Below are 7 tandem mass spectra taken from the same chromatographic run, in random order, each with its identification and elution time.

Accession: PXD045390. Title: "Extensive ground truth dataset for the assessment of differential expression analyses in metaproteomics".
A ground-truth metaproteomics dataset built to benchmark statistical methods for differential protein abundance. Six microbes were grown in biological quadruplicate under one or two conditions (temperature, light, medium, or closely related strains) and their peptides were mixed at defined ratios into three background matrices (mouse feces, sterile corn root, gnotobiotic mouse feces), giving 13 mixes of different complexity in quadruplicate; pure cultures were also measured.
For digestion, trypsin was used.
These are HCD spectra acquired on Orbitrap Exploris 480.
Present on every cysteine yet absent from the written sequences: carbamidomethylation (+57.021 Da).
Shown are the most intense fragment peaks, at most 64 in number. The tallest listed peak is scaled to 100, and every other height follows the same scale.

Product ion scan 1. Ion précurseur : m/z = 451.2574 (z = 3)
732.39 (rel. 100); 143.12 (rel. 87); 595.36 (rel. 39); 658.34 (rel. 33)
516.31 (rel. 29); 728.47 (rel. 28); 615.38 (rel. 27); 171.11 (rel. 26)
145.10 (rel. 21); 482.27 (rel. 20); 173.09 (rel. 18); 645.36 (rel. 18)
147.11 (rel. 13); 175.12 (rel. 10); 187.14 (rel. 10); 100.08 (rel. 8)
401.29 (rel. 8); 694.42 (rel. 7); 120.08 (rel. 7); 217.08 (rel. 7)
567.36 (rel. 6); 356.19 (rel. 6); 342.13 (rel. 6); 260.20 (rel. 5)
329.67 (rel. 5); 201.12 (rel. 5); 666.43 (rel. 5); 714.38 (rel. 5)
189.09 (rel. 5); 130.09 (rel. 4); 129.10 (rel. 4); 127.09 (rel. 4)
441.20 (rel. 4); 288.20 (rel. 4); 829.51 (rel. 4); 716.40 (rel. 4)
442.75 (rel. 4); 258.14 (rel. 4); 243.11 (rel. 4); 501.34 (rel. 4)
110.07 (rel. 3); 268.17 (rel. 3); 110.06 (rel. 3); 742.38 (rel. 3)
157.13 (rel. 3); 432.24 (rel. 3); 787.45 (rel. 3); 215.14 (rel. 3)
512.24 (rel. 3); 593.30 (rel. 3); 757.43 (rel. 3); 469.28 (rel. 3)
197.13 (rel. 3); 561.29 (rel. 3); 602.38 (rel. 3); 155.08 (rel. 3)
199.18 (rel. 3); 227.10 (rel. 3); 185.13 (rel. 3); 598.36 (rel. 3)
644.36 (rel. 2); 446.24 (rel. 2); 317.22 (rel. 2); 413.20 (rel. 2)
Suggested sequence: RVPELVPEDVAK (99%)
Peak annotations:
120.08  b2-17^2
129.10  y1-18
130.09  y1-17
147.11  y1
201.12  y2-17
317.22  y3
329.67  y6^2
342.13  int PED
432.24  y4
441.20  int VPED
482.27  b4
512.24  int PEDVA
561.29  y5
567.36  a5
595.36  b5
658.34  y6
666.43  a6
694.42  b6
Apparently also in the isolation window: GLSEDIIR, charge 2, m/z 451.75; its peaks: b2 171.11, y1 175.12, b3 258.14, y2 288.20, y3 401.29, y4 516.31, y5 645.36, y6 732.39
Recorded at 65.2 min

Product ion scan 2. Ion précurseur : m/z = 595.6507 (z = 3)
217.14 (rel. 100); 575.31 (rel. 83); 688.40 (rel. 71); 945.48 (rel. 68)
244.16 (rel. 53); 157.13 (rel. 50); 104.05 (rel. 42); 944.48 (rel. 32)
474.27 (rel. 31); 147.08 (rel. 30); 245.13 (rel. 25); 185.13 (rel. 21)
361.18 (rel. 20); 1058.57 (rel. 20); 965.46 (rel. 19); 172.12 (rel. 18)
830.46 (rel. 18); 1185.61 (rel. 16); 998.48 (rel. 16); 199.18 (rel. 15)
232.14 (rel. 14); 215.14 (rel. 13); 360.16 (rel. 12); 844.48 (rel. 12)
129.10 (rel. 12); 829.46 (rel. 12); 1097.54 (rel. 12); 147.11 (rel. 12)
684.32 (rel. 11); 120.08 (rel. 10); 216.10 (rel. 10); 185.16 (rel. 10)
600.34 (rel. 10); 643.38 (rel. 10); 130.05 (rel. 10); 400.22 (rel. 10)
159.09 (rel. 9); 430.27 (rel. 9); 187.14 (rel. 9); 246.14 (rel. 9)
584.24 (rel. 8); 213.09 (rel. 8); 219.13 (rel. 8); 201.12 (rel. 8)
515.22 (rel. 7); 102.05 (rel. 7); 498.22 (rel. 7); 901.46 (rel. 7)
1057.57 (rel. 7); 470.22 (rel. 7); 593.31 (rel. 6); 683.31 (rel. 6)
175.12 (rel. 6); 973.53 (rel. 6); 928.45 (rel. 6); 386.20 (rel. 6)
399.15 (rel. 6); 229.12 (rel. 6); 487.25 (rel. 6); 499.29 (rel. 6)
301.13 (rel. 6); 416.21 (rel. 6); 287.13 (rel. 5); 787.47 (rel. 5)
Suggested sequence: AISGAVTPDEGVITLEGR (99%)
Peak annotations:
102.05  immonium E
157.13  a2
175.12  y1
185.13  b2
187.14  int IT-28
201.12  int IS
213.09  int PD
215.14  int IT
216.10  int SGA
232.14  y2
244.16  a3
361.18  y3
399.15  int PDEG
400.22  b5
474.27  y4
498.22  int PDEGV
499.29  b6
575.31  y5
593.31  y11^2
600.34  b7
688.40  y6
787.47  y7
844.48  y8
973.53  y9
998.48  b11
1097.54  b12
1185.61  y11
Apparently also in the isolation window: MLDWNVSVPK, charge 2, m/z 594.81; its peaks: y1 147.11, b2 245.13, y4 430.27, y6 643.38, y8 944.48, y9 1057.57
Recorded at 94.0 min

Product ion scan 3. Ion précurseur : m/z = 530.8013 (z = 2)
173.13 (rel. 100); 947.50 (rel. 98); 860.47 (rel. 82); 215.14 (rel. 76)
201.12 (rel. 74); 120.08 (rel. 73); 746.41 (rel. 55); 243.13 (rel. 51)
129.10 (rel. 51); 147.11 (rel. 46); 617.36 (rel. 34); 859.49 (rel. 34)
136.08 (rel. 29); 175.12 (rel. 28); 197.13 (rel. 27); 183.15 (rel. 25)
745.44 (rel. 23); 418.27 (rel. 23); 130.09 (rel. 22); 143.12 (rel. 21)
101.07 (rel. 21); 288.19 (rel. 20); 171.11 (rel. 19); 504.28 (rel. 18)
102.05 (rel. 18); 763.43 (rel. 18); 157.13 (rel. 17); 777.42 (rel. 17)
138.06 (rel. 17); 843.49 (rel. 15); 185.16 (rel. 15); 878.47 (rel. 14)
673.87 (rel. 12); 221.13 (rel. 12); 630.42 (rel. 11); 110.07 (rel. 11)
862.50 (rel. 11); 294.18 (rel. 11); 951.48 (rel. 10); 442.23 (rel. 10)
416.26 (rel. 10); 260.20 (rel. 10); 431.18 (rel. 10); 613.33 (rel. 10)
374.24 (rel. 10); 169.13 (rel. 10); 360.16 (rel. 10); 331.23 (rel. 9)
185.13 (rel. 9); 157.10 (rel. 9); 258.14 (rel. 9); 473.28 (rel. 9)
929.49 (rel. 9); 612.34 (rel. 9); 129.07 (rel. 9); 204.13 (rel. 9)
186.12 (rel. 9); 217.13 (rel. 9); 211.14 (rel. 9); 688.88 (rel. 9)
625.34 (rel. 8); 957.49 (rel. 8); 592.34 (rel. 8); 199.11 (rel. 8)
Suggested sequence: LSDDVISALK (90%)
Peak annotations:
129.10  y1-18
130.09  y1-17
147.11  y1
173.13  a2
201.12  b2
260.20  y2
331.23  y3
418.27  y4
431.18  b4
630.42  y6
745.44  y7
860.47  y8
929.49  y9-18
947.50  y9
Recorded at 83.0 min

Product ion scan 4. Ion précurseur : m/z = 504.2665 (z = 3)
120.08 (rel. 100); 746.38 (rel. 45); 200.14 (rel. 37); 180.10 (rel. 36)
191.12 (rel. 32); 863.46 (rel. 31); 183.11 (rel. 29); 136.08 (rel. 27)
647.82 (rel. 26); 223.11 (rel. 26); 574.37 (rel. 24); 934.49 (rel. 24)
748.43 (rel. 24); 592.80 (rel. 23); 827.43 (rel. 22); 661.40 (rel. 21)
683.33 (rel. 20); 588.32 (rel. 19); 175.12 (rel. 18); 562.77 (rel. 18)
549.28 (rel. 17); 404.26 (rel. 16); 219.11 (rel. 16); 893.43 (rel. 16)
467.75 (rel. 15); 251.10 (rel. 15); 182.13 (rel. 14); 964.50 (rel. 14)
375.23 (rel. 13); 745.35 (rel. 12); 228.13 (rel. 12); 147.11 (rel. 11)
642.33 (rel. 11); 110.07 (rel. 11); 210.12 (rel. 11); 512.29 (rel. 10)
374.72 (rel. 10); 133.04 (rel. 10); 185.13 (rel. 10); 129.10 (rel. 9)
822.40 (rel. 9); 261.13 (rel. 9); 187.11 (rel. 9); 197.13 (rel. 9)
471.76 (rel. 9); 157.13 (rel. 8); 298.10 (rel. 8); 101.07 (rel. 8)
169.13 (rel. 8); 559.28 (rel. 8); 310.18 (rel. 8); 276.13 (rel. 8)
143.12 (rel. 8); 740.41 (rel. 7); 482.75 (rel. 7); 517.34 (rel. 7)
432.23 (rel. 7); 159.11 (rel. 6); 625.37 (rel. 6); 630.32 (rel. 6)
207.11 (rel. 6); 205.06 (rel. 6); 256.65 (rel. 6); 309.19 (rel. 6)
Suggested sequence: QVVSYADSSGITKR (99%)
Peak annotations:
101.07  a1
136.08  immonium Y
175.12  y1
200.14  a2
210.12  b2-18
228.13  b2
309.19  b3-18
310.18  b3-17
374.72  y7^2
404.26  y3
432.23  y8^2
467.75  y9^2
517.34  y4
549.28  y10^2
559.28  b5-18
574.37  y5
592.80  y11^2
630.32  b6-18
642.33  y12^2
661.40  y6
745.35  b7-18
748.43  y7
863.46  y8
934.49  y9
Apparently also in the isolation window: FAGICHSDIHTVR, charge 3, m/z 504.92; its peaks: b2 219.11, b3 276.13, y3 375.23, y5 625.37, y6 740.41, y7 827.43
Recorded at 48.8 min

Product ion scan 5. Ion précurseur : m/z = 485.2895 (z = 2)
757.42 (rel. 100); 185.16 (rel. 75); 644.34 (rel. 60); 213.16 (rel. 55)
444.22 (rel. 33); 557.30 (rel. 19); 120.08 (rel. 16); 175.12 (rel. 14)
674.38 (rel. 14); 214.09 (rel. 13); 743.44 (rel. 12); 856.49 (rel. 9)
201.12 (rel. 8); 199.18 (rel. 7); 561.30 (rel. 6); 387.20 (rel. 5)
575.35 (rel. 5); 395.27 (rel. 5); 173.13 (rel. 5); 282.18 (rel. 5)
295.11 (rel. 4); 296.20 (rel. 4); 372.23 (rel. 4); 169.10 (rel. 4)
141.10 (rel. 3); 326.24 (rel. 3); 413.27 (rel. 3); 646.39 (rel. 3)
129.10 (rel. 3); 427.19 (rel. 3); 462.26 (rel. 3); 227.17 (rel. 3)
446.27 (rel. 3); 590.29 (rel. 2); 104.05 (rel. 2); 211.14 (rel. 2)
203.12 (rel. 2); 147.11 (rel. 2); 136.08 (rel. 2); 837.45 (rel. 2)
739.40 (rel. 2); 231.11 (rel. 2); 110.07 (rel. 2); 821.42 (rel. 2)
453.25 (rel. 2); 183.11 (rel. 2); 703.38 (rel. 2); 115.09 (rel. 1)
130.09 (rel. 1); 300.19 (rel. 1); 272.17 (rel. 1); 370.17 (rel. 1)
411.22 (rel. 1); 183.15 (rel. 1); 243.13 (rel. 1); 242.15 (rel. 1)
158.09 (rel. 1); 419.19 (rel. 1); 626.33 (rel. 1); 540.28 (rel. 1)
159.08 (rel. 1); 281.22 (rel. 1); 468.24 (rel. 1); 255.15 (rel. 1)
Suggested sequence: IVISLGPDR (99%)
Peak annotations:
158.09  y1-17
173.13  int IS-28
175.12  y1
183.11  int IS-18
185.16  a2
201.12  int IS
213.16  b2
282.18  int VIS-18
300.19  int VIS
326.24  b3
370.17  y3-17
387.20  y3
395.27  b4-18
413.27  b4
427.19  y4-17
444.22  y4
540.28  y5-17
557.30  y5
626.33  y6-18
644.34  y6
739.40  y7-18
757.42  y7
856.49  y8
Apparently also in the isolation window: FM(ox)IDALSR, charge 2, m/z 484.75; its peaks: b2 295.11, y4 446.27, y5 561.30, y6 674.38, y7 821.42
Recorded at 77.0 min

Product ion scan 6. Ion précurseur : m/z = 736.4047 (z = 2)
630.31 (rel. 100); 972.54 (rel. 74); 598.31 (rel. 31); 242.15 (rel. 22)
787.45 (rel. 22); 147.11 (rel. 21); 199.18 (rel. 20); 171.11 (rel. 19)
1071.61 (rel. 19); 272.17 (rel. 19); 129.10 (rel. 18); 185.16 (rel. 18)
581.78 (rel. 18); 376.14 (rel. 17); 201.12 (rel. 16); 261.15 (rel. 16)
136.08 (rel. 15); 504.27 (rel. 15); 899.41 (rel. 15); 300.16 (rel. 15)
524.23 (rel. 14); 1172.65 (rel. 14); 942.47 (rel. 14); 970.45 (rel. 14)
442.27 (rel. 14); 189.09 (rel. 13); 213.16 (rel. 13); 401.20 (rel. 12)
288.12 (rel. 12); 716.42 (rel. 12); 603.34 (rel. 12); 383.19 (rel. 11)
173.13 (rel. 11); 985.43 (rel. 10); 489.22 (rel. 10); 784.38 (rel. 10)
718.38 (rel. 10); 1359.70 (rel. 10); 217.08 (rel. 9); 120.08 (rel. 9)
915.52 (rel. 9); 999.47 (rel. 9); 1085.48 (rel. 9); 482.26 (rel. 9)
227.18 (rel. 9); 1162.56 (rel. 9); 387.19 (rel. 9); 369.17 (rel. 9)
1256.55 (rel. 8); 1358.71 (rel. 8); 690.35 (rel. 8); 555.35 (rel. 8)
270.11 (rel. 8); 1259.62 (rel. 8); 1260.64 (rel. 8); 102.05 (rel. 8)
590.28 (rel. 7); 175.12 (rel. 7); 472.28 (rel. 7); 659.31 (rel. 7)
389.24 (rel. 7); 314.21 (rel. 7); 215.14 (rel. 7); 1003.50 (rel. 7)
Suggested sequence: IGETVGQAIVDEIK (99%)
Peak annotations:
102.05  immonium E
129.10  y1-18
147.11  y1
171.11  b2
270.11  int GET-18
288.12  int GET
300.16  b3
383.19  b4-18
387.19  int GETV
401.20  b4
482.26  b5-18
504.27  y4
603.34  y5
716.42  y6
787.45  y7
915.52  y8
972.54  y9
1071.61  y10
1172.65  y11
1358.71  y13
Recorded at 98.5 min

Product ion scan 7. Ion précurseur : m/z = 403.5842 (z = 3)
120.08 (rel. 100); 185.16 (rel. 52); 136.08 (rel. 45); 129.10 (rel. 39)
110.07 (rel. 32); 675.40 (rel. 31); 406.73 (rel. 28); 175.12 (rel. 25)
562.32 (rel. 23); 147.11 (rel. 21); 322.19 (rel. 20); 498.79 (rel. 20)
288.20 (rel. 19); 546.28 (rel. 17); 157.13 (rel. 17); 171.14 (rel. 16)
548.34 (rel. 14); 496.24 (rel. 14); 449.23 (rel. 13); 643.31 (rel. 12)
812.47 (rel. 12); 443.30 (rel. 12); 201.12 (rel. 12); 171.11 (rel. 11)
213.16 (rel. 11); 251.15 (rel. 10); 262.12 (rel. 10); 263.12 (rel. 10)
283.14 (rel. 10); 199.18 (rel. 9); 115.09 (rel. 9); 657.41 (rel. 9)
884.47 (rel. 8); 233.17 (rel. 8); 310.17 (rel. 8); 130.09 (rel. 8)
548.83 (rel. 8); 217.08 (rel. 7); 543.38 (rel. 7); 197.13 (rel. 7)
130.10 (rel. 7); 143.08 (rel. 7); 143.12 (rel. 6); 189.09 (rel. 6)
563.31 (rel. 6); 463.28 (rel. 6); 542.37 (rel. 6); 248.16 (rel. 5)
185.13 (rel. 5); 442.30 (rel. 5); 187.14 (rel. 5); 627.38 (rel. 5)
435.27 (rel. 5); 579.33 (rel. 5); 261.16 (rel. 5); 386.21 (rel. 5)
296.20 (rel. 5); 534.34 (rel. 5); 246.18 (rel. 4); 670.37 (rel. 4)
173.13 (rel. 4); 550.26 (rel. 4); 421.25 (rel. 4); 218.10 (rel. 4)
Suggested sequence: LVALHLISNTK (99%)
Peak annotations:
110.07  immonium H
129.10  y1-18
130.09  y1-17
147.11  y1
185.16  a2
213.16  b2
248.16  y2
322.19  int ALH
406.73  y7^2
421.25  int VALH
435.27  int ALHL
449.23  y4
463.28  y8^2
498.79  y9^2
534.34  b5
548.34  y10^2
562.32  y5
675.40  y6
812.47  y7
Recorded at 68.5 min